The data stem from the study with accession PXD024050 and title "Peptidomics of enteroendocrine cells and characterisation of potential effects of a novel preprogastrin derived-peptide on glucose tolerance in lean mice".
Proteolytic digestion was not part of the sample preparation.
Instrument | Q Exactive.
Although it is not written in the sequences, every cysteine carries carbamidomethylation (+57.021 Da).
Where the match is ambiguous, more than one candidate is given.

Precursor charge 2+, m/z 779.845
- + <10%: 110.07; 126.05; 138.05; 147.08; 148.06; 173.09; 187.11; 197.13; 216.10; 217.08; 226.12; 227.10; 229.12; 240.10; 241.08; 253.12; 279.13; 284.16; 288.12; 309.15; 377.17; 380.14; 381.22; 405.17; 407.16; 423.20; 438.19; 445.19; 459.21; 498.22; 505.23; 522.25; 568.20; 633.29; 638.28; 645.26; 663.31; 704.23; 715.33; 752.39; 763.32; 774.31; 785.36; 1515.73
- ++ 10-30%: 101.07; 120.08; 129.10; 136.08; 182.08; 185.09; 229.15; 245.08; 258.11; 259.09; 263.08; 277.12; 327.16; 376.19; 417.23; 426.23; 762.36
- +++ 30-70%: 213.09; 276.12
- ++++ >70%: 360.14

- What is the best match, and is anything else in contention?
  DEVTAEEPSAAVPDE
Estimated confidence: confident, 99%

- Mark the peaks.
  y3 at 360.14, int. PSAA at 327.16, b2 at 245.08, y2 at 263.08, int. PSAAV at 426.23, b6 at 645.26, b5-H2O at 498.22, a2 at 217.08, b7 at 774.31, y1 at 148.06, b4 at 445.19, y8 at 785.36

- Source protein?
  Heat shock protein HSP 90-beta (Hsp90ab1, P11499), residues 693 to 707.

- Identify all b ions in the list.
  b2, b4, b6 and b7.

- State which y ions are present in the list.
  y1, y2, y3 and y8.

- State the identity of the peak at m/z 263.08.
  m/z 263.08 is assigned as y2, that is, the last 2 residues (DE), charge 1+.